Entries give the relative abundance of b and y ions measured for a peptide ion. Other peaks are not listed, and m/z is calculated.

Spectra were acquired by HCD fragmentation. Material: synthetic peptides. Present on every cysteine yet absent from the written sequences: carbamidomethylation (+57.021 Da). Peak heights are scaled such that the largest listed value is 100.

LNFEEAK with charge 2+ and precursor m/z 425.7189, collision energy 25
147.11 7 y1
218.15 20 y2
228.13 39 b2
312.16 3 y5++
347.19 12 y3
369.18 1 y6++
375.20 3 b3
476.24 18 y4
623.30 100 y5
633.29 1 b5
737.35 81 y6

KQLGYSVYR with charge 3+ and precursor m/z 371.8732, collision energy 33
175.12 40 y1
219.13 1 y3++
257.16 5 b2
338.18 100 y2
339.18 15 b6++
370.24 6 b3
427.27 25 b4
437.25 41 y3
524.28 60 y4
590.33 10 b5
677.36 5 b6
687.35 3 y5

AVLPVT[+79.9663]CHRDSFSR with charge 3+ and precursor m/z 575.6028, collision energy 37
171.11 100 b2
175.12 30 y1
262.15 4 y2
284.20 6 b3
384.19 5 y6++
409.22 4 y3
452.72 8 y7++
496.25 53 y4
532.74 36 y8++
611.28 12 y5
615.28 11 b10++
721.31 17 y11++

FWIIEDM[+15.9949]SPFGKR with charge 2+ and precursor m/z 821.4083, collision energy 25
334.15 100 b2
447.24 57 b3
598.29 29 y10++
654.83 57 y11++
747.87 14 y12++
838.42 29 y7
953.45 29 y8
1082.49 57 y9
1195.58 57 y10
1308.66 29 y11

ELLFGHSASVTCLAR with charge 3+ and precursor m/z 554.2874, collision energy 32
175.12 14 y1
243.13 23 b2
246.16 14 y2
260.14 5 y4++
310.66 13 y5++
359.24 27 y3
519.27 57 y4
551.28 24 y10++
579.79 28 y11++
620.32 100 y5
653.32 45 y12++
709.86 43 y13++
719.39 15 y6
766.41 13 y14++
806.42 33 y7
877.46 33 y8
964.49 62 y9
1158.57 6 y11

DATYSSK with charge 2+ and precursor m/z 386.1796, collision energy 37
147.11 72 y1
187.07 37 b2
234.14 73 y2
288.12 2 b3
321.18 100 y3
484.24 33 y4
585.29 25 y5

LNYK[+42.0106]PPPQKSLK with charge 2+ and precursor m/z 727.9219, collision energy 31
147.11 3 y1
228.13 27 b2
347.23 2 y3
391.20 13 b3
399.25 2 y7++
447.77 7 y8++
475.32 1 y4
532.83 4 y9++
561.30 6 b4
614.36 2 y10++
671.38 1 y11++
700.44 10 y6
797.49 22 y7
894.54 100 y8
1064.65 5 y9
1227.71 2 y10

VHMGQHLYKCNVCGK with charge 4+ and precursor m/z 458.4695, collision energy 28
147.11 4 y1
204.13 8 y2
237.13 44 b2
345.66 15 b6++
364.16 27 y3
368.18 6 b3
369.16 4 y6++
402.20 8 b7++
418.87 2 b10+++
425.20 2 b4
426.87 14 y10+++
433.20 11 y7++
456.88 3 b11+++
463.23 13 y4
483.73 3 b8++
488.57 17 y12+++
489.90 1 b12+++
514.74 36 y8++
532.25 100 y13+++
543.25 2 b13+++
547.78 2 b9++
553.26 9 b5
562.26 3 b14+++
571.28 29 y9++
577.28 10 y5
577.93 57 y14+++
627.80 5 b10++
639.81 13 y10++
684.82 3 b11++
690.31 7 b6
732.35 18 y12++
734.35 3 b12++
737.31 16 y6
797.87 4 y13++
803.40 2 b7
865.40 6 y7
866.40 1 y14++
1028.47 3 y8

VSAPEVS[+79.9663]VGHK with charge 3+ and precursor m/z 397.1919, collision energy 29
147.11 36 y1
187.11 36 b2
284.17 14 y2
341.19 27 y3
440.26 19 y4
466.72 100 y8++
484.24 7 b5
502.23 5 y9++
607.26 12 y5
932.42 9 y8

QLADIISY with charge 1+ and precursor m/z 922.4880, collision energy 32
242.15 61 b2
269.11 10 y2
313.19 25 b3
382.20 12 y3
428.21 100 b4
541.30 56 b5

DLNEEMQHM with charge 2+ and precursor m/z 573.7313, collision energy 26
150.06 6 y1
229.12 60 b2
287.12 34 y2
343.16 24 b3
402.65 1 y6++
415.18 16 y3
459.68 40 y7++
472.20 16 b4
499.21 3 b8++
516.22 6 y8++
546.22 47 y4
601.25 6 b5
675.26 58 y5
732.29 2 b6
804.30 47 y6
918.34 100 y7

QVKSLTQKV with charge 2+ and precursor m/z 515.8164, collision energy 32
118.09 28 y1
228.13 21 b2
246.18 47 y2
356.23 11 b3
402.25 15 y7++
457.28 34 b8++
475.29 13 y4
657.39 20 b6
675.40 37 y6
785.45 17 b7
803.50 100 y7

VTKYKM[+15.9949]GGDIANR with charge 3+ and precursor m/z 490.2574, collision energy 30
175.12 13 y1
201.12 20 b2
237.15 3 y4++
289.16 6 y2
329.22 1 b3
360.20 31 y3
425.20 2 y8++
441.23 1 b8++
473.28 28 y4
489.25 23 y9++
492.28 6 b4
498.74 8 b9++
570.78 62 y10++
588.31 10 y5
620.38 3 b5
634.82 100 y11++
645.33 8 y6
685.35 92 y12++
702.35 30 y7
849.39 16 y8
977.48 6 y9
1140.55 3 y10

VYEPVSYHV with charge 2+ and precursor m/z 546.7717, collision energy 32
255.15 72 y2
263.14 71 b2
302.66 1 y5++
351.18 26 y6++
392.18 8 b3
418.21 16 y3
488.23 2 b8++
505.24 48 y4
604.31 14 y5
701.36 100 y6
830.40 20 y7
993.47 10 y8